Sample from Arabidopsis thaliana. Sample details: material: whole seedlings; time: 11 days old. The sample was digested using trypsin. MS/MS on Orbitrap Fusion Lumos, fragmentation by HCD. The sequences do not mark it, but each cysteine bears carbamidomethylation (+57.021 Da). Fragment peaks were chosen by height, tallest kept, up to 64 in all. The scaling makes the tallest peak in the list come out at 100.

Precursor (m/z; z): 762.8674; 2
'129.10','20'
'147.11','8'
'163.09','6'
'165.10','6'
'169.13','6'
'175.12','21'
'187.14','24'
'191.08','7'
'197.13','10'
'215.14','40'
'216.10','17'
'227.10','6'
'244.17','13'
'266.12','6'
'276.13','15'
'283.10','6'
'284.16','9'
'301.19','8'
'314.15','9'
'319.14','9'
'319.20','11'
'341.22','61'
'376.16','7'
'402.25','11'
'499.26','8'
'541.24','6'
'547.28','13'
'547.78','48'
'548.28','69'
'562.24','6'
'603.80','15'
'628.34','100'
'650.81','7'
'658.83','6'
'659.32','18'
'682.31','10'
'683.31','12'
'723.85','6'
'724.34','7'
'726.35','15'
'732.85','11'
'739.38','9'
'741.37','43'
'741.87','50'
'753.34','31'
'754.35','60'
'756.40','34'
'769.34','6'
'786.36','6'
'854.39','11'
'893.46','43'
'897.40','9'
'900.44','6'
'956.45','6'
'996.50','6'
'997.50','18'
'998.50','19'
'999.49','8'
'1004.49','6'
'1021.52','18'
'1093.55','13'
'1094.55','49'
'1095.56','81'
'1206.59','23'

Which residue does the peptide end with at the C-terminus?
Arginine, symbol R.

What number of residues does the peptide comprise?
Residues: 12.

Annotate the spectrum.
175.12 y1 +R, 402.25 y3 +QV, 628.34 y5 +PE, 756.40 y6 +Q, 893.46 y7 +H, 1021.52 y8 +Q, 1206.59 y10 +GQ, 603.80 y10(2+), 191.08 b1 +(carb)-F, 319.14 b2 +Q, 376.16 b3 +G, 769.34 b6 +QQH, 897.40 b7 +Q, 739.38 y6-NH3, 1004.49 y8-NH3, 658.83 y11-H2O(2+), 659.32 y11-NH3(2+), 163.09 a1, 754.35 prec-NH3(2+), 314.15 int QGQ

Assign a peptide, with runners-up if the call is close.
(carb)-FQGQQHQPEQVR
P(correct): 85%

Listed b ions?
b1, b2, b3, b6 and b7.

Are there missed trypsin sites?
Missed sites: 0.

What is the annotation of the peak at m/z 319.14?
The annotation at m/z 319.14 is b2, which stands for the first 2 residues (FQ), charge 1+.

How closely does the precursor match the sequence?
The calculated m/z comes out at 762.8687, for an error of -1.8 ppm.